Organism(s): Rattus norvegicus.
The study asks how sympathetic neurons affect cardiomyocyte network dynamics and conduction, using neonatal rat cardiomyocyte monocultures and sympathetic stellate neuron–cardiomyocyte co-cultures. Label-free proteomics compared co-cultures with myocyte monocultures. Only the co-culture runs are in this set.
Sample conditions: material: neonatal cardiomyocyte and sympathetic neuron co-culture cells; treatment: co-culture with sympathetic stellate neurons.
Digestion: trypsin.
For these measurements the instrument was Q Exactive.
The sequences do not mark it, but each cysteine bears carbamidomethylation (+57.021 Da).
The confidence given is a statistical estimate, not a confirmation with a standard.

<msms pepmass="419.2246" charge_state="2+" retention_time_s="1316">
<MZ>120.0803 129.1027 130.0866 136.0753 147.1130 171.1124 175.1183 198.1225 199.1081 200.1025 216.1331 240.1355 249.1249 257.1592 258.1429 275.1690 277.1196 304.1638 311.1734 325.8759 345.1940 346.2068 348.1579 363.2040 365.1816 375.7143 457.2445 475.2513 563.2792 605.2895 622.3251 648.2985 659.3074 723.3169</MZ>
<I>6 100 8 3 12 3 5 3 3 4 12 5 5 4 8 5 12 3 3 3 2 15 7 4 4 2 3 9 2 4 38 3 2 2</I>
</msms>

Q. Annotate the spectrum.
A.
y1 +K: 147.1130
y2 +Q: 275.1690
y3 +A: 346.2068
y4 +E: 475.2513
y5 +F: 622.3251
y6^2 +K: 375.7143
b2 +SK: 216.1331
b3 +F: 363.2040
b5 +EA: 563.2792
y1-H2O: 129.1027
y1-NH3: 130.0866
y2-H2O: 257.1592
y2-NH3: 258.1429
y4-H2O: 457.2445
y5-NH3: 605.2895
b2-H2O: 198.1225
b2-NH3: 199.1081
b3-H2O: 345.1940
internal AQ: 200.1025
internal FE-CO: 249.1249
internal FE: 277.1196
internal FEA: 348.1579
immonium F: 120.0803

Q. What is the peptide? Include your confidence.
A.
- SKFEAQK (99%)

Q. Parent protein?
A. Isocitrate dehydrogenase [NADP] cytoplasmic (Idh1, P41562), residues 237 to 243; number of other genes with the same peptide: 1.

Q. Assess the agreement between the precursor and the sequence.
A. theoretical_mz=419.2269; error=-5.5 ppm.

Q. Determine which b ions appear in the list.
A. b2, b3 and b5.

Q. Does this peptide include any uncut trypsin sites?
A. Missed cleavage count: 1; located after K2.